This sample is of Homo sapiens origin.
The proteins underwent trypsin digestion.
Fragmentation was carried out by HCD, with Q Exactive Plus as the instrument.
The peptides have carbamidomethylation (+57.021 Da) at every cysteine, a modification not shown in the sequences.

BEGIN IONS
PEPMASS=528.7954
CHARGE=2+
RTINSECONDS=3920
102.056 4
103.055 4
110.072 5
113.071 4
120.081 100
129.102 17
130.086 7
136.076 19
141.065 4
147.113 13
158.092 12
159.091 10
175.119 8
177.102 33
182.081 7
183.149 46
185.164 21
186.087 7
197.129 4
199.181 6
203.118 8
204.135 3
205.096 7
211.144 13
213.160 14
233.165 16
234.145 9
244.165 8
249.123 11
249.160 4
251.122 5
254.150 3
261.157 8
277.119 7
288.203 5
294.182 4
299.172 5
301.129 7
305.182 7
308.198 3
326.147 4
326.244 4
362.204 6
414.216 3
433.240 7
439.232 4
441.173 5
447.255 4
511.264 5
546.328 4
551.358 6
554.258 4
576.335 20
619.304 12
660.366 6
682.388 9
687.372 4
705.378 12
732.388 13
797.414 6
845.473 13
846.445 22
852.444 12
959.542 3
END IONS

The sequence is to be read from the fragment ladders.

The neutral mass is 1055.576 Da for the 2+ precursor at m/z 528.7954.

Starting from water plus a proton (19.018), the y series reads from the C-terminus:
y1 147.113: +128.095 = K
y2 261.157: +114.044 = N
y3 362.204: +101.047 = T
y4 433.240: +71.036 = A
y5 546.328: +113.088 = L/I
y6 660.366: +114.038 = N
y7 846.445: +186.079 = W
y8 959.542: +113.097 = L/I
From the final y ion to the full peptide (MH+): 97.04 = P

The b series is read from the N-terminus and starts from a proton (1.007):
b2 211.144: +210.137 = a gap that may be L/I + P (this step gives no order)
b4 511.264: +300.120 = a gap that may be H + Y, or N + W (this step gives no order)

It matches PIWNIATNK, which is 1055.576 Da by calculation. Caveat: nothing in these steps tells L from I.

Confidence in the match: 99%
Annotated peaks:
147.113 y(1)
261.157 y(2)
362.204 y(3)
433.240 y(4)
546.328 y(5)
660.366 y(6)
846.445 y(7)
959.542 y(8)
211.144 b(2)
511.264 b(4)
129.102 y(1)-H2O
130.086 y(1)-NH3
183.149 a(2)
299.172 NIA internal
414.216 IWN internal
159.091 imm W